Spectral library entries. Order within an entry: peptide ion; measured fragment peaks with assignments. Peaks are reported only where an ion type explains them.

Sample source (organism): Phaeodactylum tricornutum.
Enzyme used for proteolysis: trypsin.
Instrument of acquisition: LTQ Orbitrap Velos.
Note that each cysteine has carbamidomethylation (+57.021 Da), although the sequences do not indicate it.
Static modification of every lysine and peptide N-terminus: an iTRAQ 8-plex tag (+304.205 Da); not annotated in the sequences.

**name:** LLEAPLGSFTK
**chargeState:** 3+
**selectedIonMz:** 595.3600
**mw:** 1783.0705
MZ;rel. int.;Ion
731.457;999;b4
552.363;628;y2
451.316;545;y1
527.315;499;y7^2
843.484;330;y5
589.359;293;precursor-H2O^3
660.419;286;b3
518.309;207;y7-H2O^2
699.430;188;y3
1067.640;186;b8-H2O
941.593;176;b6
1085.642;172;b8
786.464;142;y4
998.617;132;b7
418.294;124;b1
825.465;122;y5-H2O
268.166;90;int. PLG
531.375;88;b2
1053.629;79;y7
413.242;76;y5-H2O^2
276.685;71;y2^2
562.833;66;y8^2
956.566;60;y6
102.055;55;imm E
//
Est. probability: 0.99

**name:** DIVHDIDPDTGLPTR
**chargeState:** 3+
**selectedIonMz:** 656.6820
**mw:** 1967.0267
MZ;rel. int.;Ion
442.741;999;b5^2
856.451;985;y8
632.389;645;b3
110.071;555;imm H
556.796;525;b7^2
533.320;397;b2
644.372;357;y6
420.237;350;b1
971.479;244;y9
385.227;237;b4^2
1199.589;198;y11
253.093;196;int. HD
481.204;135;int. HDID
1084.562;132;y10
759.399;114;y7
668.826;107;y12^2
356.193;96;y3-NH3
373.219;94;y3
499.283;87;b6^2
175.119;75;y1
884.477;70;b5
1112.585;69;b7
428.730;64;y8^2
543.326;62;y5
604.393;58;a3
490.280;51;b6-H2O^2
505.323;37;a2
742.372;36;y7-NH3
352.162;33;int. VHD
1336.640;32;y12
213.087;32;int. DP
//
Est. probability: 0.99

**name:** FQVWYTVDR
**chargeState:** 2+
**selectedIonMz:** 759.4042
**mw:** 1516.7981
MZ;rel. int.;Ion
175.119;999;y1
452.279;209;b1
580.336;199;b2
372.191;193;y3-NH3
159.092;182;imm W
136.076;167;imm Y
158.092;166;y1-NH3
839.404;152;y6
1066.532;123;y8
273.119;122;y2-NH3
679.405;117;b3
112.087;110;imm R-NH3
653.325;109;y5
938.472;87;y7
490.260;86;y4
424.286;63;a1
//
Est. probability: 0.99

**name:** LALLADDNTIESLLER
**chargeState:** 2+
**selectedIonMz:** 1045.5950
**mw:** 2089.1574
MZ;rel. int.;Ion
418.294;999;b1
489.330;765;b2
175.119;720;y1
1074.579;543;y9
1189.607;462;y10
602.416;409;b3
1375.670;363;y12
617.361;330;y5
1488.748;262;y13
1672.871;250;y15
1601.844;199;y14
1304.626;185;y11
390.299;183;a1
715.500;162;b4
574.418;117;a3
1057.559;109;y9-NH3
461.339;101;a2
746.405;94;y6
859.480;92;y7
304.164;85;y2
960.536;76;y8
417.252;70;y3
//
Est. probability: 0.90

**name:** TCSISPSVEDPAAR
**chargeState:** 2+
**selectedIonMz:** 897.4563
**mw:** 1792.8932
MZ;rel. int.;Ion
414.246;999;y4
175.119;151;y1
397.218;97;y4-NH3
653.320;81;b3
941.467;71;y9
1028.499;57;y10
853.435;48;b5
766.406;48;b4
406.256;46;b1
528.230;36;int. PSVED
566.288;32;b2
625.328;31;a3
738.409;31;a4
1388.647;31;y13
169.097;31;int. PA
635.307;29;b3-H2O
141.101;28;int. PA-CO
229.129;28;y2-NH3
1380.650;25;b10
1228.617;24;y12
529.277;22;y5
240.134;22;int. PAA
396.236;20;y4-H2O
300.167;19;y3-NH3
//
Est. probability: 0.99

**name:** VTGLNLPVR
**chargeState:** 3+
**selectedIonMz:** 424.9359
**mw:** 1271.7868
MZ;rel. int.;Ion
371.240;999;y3
598.366;811;y5
562.347;672;b3
404.278;587;b1
484.324;300;y4
175.119;282;y1
789.475;270;b5
354.213;232;y3-NH3
305.210;221;cleaved tag
768.472;194;y7
675.431;189;b4
544.336;167;b3-H2O
581.340;145;y5-NH3
200.139;132;int. LN-CO
505.326;114;b2
869.519;112;y8
376.283;97;a1
186.123;94;y3^2
751.444;92;y7-NH3
228.134;90;int. LN
274.187;79;y2
169.133;77;int. PV-CO
487.315;77;b2-H2O
711.451;75;y6
647.436;71;a4
197.128;65;int. PV
852.493;56;y8-NH3
159.076;50;int. TG
285.155;47;int. GLN
257.160;45;y2-NH3
//
Est. probability: 0.99